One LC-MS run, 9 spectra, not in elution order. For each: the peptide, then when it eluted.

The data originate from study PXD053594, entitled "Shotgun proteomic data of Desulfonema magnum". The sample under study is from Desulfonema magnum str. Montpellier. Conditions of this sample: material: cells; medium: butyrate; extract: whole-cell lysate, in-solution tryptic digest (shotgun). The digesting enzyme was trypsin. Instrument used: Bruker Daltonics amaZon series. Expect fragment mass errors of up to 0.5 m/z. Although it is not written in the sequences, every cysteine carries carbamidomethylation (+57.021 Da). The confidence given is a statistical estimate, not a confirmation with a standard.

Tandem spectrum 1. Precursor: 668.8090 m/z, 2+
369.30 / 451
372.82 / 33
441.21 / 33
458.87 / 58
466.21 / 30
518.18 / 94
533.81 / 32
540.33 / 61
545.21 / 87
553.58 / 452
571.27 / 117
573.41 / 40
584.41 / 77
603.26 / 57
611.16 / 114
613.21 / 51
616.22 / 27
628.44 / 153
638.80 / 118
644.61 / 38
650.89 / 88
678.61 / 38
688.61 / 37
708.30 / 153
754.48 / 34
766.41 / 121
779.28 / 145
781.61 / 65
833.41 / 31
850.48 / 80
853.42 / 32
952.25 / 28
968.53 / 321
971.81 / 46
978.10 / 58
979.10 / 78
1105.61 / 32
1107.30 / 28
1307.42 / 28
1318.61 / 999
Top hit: MVAGGAAAHSDHGR (high, 99%)
Fragment assignments: y3+ at 369.30 | y4-H2O+ at 466.21 | y11++ at 518.18 | b7-H2O+ at 540.33 | b12++ or y12++ at 553.58 | y5+ at 571.27 | y13++ at 603.26 | b8-H2O+ at 611.16 | y6+ at 708.30 | b9+ at 766.41 | y7+ at 779.28 | y8-NH3+ at 833.41 | y8+ at 850.48 | b10+ at 853.42 | b11+ at 968.53 | b12+ at 1105.61
Eluted at 17.9 min

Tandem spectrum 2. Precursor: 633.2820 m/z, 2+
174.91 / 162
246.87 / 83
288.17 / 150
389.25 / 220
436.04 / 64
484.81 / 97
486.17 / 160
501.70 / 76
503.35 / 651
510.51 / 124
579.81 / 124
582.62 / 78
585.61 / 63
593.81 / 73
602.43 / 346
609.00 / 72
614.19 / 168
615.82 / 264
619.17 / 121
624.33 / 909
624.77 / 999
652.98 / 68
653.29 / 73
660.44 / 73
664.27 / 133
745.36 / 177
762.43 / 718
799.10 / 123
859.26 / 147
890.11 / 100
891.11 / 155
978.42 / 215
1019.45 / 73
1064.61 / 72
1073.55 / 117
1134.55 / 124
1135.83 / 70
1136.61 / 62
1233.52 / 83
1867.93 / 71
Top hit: MDEQCVNTIR (high, 99%)
Fragment assignments: y2+ at 288.17 | y3+ at 389.25 | b4-H2O+ at 486.17 | y4+ at 503.35 | y8++ at 510.51 | y5+ at 602.43 | precursor-H2O++ at 624.77 | b5+ at 664.27 | y6-NH3+ or b6-H2O+ at 745.36 | y6+ at 762.43 | b7-H2O+ at 859.26 | b8+ at 978.42 | y8+ at 1019.45 | b9-H2O+ at 1073.55 | y9+ at 1134.55
Eluted at 47.1 min

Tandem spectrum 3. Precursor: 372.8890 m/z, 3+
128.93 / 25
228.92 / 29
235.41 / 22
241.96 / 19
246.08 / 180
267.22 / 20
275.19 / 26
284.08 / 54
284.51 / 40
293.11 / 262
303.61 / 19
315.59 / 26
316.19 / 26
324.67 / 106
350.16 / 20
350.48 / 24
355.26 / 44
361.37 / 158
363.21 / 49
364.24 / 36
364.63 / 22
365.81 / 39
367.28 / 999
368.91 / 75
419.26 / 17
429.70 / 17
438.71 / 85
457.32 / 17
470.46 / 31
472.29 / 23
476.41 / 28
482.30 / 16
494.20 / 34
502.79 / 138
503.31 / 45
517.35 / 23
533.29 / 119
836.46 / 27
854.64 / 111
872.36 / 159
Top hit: IKLDNGTEVK (high, 98%)
Fragment assignments: y2+ at 246.08 | y5++ at 267.22 | b5++ at 293.11 | y6++ at 324.67 | b3+ at 355.26 | precursor-H2O+++ at 367.28 | y8++ at 438.71 | b4+ at 470.46 | y4+ at 476.41 | y5+ at 533.29
Eluted at 41.2 min

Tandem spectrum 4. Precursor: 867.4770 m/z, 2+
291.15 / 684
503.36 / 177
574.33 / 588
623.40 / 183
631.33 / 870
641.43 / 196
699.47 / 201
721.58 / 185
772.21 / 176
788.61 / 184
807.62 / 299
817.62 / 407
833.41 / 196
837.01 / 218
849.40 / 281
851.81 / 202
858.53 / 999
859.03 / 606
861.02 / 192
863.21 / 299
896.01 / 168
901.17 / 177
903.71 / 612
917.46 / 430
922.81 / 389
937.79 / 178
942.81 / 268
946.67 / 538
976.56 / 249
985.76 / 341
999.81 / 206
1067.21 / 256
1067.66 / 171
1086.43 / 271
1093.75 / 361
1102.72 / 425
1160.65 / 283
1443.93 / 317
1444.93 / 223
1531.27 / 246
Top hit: VDLITVFESVGAVLSGK (high, 99%)
Fragment assignments: y3+ at 291.15 | y5+ at 503.36 | y6+ at 574.33 | b6-H2O+ at 623.40 | y7+ at 631.33 | b6+ at 641.43 | b7+ at 788.61 | y9+ at 817.62 | precursor-H2O++ at 858.53 | b8+ at 917.46 | y10+ at 946.67 | a9+ at 976.56 | y11+ at 1093.75 | b11+ at 1160.65 | b14+ at 1443.93 | b14+ M+1 at 1444.93
Eluted at 224.8 min

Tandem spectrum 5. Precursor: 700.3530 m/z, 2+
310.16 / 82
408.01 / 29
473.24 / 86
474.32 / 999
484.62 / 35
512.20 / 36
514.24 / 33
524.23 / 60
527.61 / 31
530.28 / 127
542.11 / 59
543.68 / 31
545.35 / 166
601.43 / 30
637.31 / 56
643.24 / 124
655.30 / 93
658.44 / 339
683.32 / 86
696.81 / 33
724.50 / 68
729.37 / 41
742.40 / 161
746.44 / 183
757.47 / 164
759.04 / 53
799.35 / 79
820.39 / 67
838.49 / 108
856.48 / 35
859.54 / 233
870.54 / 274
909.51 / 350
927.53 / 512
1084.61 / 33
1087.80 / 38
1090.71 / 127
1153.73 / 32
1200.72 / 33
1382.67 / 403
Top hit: VTDDVLVGAGYYK (high, 99%)
Fragment assignments: y2+ at 310.16 | y3+ at 473.24 | b5+ or y4+ at 530.28 | y5+ at 601.43 | b6+ at 643.24 | y6+ at 658.44 | b7-H2O+ at 724.50 | b7+ at 742.40 | y7+ at 757.47 | b8+ at 799.35 | y8+ at 870.54 | b10-H2O+ at 909.51 | b10+ at 927.53 | y10+ at 1084.61 | b11+ at 1090.71
Eluted at 91.5 min

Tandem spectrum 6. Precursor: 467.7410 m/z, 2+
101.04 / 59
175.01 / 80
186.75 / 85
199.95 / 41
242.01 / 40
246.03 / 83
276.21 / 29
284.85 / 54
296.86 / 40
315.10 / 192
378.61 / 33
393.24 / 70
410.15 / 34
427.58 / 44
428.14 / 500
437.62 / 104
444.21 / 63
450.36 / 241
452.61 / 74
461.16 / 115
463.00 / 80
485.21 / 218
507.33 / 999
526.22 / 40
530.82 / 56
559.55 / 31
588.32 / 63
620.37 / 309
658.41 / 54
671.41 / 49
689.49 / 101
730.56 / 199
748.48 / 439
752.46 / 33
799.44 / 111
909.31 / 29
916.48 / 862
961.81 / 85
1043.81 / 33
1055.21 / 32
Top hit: DAQLGGFAR (high, 99%)
Fragment assignments: y1+ at 175.01 | y2+ at 246.03 | b3+ at 315.10 | y3+ at 393.24 | b4+ at 428.14 | y4+ at 450.36 | b5+ at 485.21 | y5+ at 507.33 | y6+ at 620.37 | b7-H2O+ at 671.41 | b7+ at 689.49 | y7+ at 748.48
Eluted at 59.8 min

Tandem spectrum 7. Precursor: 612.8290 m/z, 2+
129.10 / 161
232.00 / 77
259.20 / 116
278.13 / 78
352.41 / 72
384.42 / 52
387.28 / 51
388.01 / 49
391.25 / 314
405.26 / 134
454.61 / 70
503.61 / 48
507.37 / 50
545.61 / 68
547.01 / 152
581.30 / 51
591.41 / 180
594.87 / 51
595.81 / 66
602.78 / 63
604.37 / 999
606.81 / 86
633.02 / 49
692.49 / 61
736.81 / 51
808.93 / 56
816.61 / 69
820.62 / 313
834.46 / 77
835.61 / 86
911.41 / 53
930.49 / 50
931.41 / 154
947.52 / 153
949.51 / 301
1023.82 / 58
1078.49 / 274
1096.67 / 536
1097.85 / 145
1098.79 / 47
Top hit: KFEQATEIMK (high, 99%)
Fragment assignments: y1-H2O+ at 129.10 | b2-NH3+ at 259.20 | y2+ at 278.13 | b3-H2O+ at 387.28 | y3+ at 391.25 | b3+ at 405.26 | y6+ at 692.49 | y7+ at 820.62 | b7+ at 834.46 | b8-NH3+ at 930.49 | y8-H2O+ at 931.41 | b8+ at 947.52 | y8+ at 949.51 | b9+ at 1078.49 | y9+ at 1096.67 | y9+ M+1 at 1097.85
Eluted at 49.0 min

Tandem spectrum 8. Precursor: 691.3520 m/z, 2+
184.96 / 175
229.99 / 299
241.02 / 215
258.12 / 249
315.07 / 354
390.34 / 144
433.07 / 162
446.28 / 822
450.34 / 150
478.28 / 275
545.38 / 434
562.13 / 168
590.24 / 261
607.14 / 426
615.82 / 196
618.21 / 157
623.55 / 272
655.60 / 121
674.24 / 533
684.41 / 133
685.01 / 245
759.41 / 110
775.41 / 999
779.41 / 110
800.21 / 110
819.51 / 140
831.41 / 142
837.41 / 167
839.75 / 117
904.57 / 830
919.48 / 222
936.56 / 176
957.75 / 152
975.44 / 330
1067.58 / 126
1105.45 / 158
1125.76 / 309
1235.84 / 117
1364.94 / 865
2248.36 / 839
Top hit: WAGYETEVGEIK (high, 98%)
Fragment assignments: a2+ at 229.99 | b2-NH3+ at 241.02 | b2+ at 258.12 | b3+ at 315.07 | y4+ at 446.28 | a4+ at 450.34 | b4+ at 478.28 | y5+ at 545.38 | b5+ at 607.14 | y6+ at 674.24 | y7+ at 775.41 | b7-H2O+ at 819.51 | b7+ at 837.41 | y8+ at 904.57 | b8+ at 936.56 | b9-H2O+ at 975.44 | y9+ at 1067.58 | b11+ at 1235.84
Eluted at 88.3 min

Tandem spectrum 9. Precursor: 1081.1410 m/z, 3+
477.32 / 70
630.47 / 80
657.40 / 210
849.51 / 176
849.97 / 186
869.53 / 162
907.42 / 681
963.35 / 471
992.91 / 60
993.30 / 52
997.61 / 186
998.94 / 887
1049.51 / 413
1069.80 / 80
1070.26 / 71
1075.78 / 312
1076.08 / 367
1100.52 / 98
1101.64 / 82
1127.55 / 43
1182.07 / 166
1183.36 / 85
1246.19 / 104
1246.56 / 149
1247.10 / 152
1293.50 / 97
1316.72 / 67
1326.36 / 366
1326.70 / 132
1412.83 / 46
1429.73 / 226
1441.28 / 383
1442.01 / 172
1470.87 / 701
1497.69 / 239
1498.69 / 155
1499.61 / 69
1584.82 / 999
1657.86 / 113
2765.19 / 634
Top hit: TFLDNCEYTTAIDINPNYVKPDGMMYR (high, 99%)
Fragment assignments: b4+ at 477.32 | y10++ at 630.47 | y5+ at 657.40 | y14++ at 849.51 | y7+ at 869.53 | y16++ at 963.35 | y8+ at 997.61 | y17++ or y25+++ at 998.94 | y18++ at 1049.51 | y19++ at 1100.52 | b9-NH3+ at 1127.55 | y21++ at 1246.56 | b22++ at 1293.50 | b11+ at 1316.72 | y22++ at 1326.36 | b12-NH3+ at 1412.83 | b12+ at 1429.73 | y12+ at 1470.87 | y13+ at 1584.82 | b14+ at 1657.86 | y23+ at 2765.19
Eluted at 144.1 min